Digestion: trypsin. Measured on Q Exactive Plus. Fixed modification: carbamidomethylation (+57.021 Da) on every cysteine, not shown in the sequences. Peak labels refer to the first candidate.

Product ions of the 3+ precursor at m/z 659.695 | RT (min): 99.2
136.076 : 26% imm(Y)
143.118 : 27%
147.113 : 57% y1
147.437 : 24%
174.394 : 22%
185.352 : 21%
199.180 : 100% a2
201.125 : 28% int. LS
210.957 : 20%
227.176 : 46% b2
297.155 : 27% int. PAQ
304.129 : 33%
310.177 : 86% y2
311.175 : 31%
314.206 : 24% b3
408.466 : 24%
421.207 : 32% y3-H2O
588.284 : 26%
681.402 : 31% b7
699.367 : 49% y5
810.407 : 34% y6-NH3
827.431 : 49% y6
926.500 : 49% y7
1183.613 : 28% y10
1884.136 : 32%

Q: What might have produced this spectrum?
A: LLSPAQALADAVQFIEYK
Confidence: 0.99

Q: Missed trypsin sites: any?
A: No site was missed.